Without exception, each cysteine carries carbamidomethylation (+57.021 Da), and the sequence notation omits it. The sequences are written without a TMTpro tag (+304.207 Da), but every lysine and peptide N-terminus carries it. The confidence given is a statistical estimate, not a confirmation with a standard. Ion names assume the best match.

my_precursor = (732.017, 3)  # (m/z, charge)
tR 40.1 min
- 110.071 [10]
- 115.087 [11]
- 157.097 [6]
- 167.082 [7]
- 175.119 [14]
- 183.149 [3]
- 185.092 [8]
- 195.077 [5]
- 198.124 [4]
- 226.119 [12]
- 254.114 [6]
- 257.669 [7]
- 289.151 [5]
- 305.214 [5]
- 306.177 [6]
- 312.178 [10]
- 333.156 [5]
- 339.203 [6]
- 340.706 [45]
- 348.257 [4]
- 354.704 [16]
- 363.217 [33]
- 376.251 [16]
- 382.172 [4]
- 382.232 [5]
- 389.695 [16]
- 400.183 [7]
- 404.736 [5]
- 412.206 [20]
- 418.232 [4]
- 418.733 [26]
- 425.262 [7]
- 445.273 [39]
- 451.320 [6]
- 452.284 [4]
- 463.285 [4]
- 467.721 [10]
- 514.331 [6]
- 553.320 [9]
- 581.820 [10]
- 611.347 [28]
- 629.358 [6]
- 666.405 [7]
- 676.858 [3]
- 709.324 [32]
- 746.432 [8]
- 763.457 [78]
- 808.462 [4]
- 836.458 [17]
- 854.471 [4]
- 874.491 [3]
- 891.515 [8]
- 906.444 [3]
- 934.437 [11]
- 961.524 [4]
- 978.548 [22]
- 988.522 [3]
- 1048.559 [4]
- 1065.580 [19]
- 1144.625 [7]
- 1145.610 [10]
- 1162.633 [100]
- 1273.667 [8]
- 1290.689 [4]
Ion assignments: [(110.071, "immonium H"), (157.097, "int PS-28"), (167.082, "int PS-18"), (175.119, "y1"), (185.092, "int PS"), (198.124, "int PQ-28"), (226.119, "int PQ"), (305.214, "tag ion"), (312.178, "y2"), (339.203, "int QPL"), (348.257, "a1"), (376.251, "b1"), (382.232, "y6^2+"), (400.183, "int QPSS"), (425.262, "y3"), (445.273, "b2-98"), (452.284, "int PLQI"), (553.320, "y4"), (581.820, "y10^2+"), (666.405, "y5"), (709.324, "b4-98"), (746.432, "y6-17"), (763.457, "y6"), (874.491, "y7-17"), (891.515, "y7"), (934.437, "b6-98"), (961.524, "y8-17"), (978.548, "y8"), (1048.559, "y9-17"), (1065.580, "y9"), (1144.625, "y10-18"), (1145.610, "y10-17"), (1162.633, "y10"), (1273.667, "y11-17"), (1290.689, "y11")]
Potential peptides:
1) AS[+79.9663]PS[+79.9663]PQPSSQPLQIHR | 0.99
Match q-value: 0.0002
Organism: Homo sapiens

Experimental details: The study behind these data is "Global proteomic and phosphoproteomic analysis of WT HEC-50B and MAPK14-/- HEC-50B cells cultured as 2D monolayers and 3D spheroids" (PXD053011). Sample from Homo sapiens. Conditions of this sample: strain: HEC-50B; material: cells; time: 12 days culture; extract: phosphopeptides (Fe-NTA enrichment); mixed conditions: wild type and MAPK14 knockout, 2D monolayer and 3D spheroid; fraction: 4. Proteins were proteolysed with trypsin. Mass spectrometer: Orbitrap Exploris 480. Fragmentation method: HCD.